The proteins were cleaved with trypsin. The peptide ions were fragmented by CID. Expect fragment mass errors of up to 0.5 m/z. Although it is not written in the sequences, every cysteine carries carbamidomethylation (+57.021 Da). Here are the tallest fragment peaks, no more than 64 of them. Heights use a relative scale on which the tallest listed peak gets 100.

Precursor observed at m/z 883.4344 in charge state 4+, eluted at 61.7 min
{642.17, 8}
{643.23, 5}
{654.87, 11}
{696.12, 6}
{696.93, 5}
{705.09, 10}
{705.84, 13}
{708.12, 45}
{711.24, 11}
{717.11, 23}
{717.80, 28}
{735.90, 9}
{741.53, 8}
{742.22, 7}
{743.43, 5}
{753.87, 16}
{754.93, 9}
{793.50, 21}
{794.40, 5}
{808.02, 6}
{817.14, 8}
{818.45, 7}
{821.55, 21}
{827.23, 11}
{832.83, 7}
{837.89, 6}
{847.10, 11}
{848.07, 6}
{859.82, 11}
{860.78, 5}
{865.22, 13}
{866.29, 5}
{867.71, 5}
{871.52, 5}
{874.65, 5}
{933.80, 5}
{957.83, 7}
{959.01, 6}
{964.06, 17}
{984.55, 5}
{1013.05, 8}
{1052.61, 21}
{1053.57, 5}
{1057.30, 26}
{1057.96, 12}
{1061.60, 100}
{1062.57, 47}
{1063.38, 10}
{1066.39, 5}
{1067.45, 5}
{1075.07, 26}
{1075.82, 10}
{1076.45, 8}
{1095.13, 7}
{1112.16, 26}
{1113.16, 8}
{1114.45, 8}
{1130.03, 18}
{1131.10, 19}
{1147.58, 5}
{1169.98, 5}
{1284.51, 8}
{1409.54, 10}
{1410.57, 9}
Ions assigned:
  818.45 y17²⁺
  847.10 y18²⁺
  984.55 y21²⁺
  1013.05 y22²⁺
  1061.60 y23²⁺
  708.12 y23³⁺
  1112.16 y24²⁺
  1147.58 y25²⁺
  827.23 y27³⁺
  964.06 y31³⁺
  1409.54 b14
  705.84 y14²⁺ or b14²⁺
Peptide candidates:
  VMLPNSPEALGQATPGTSSGPGASSGPGGDHSELIVR, probability 0.90
Mods: none | Molecular formula: C148H240N44O54S | Error: -0.6 ppm | Intensity explained: 31% | Cleavages seen: 9 of 36 | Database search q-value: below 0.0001 | Residues whose order the peaks leave open: V1-S6, P7-L10, G11-Q12, T17-S19, P21-R37